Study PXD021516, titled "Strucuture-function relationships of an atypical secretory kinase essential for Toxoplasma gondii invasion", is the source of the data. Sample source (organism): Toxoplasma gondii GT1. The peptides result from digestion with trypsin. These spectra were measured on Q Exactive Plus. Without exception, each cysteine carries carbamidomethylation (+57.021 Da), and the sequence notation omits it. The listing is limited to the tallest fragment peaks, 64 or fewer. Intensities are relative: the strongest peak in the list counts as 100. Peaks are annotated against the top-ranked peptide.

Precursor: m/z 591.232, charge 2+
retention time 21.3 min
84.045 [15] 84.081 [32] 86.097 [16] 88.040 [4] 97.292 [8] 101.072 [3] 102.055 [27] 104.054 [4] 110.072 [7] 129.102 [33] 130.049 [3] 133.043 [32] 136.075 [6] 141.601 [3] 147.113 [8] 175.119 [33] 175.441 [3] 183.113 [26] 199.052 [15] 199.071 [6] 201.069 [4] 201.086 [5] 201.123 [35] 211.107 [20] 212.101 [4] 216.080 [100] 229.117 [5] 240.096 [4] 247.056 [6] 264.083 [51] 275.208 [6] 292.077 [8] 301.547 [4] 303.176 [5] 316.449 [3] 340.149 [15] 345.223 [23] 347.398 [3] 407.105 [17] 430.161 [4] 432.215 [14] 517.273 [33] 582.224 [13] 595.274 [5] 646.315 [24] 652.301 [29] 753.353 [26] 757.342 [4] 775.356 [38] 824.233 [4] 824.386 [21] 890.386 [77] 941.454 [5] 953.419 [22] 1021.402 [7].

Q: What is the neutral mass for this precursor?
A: 1180.449 Da, from (m/z − 1.00728) × 2.

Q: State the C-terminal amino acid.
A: R, that is, arginine.

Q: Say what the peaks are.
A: 175.119 (y1+) | 345.223 (y3+) | 517.273 (y5+) | 646.315 (y6+) | 775.356 (y7+) | 890.386 (y8+) | 292.077 (b2+) | 407.105 (b3+) | 757.342 (y7-H2O+) | 133.043 (a1+) | 264.083 (a2+) | 582.224 (parent-H2O++) | 84.045 (imm. E-H2O) | 88.040 (imm. D) | 102.055 (imm. E) | 104.054 (imm. M)

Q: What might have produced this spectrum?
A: CMDEEGDAVR - 0.99

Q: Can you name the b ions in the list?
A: b2 and b3.

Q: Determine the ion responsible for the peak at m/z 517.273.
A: The peak at m/z 517.273 is y5+: the last 5 residues (GDAVR), charge 1+.

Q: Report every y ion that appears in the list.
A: y1, y3, y5, y6, y7 and y8.

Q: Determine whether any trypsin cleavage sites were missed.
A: None.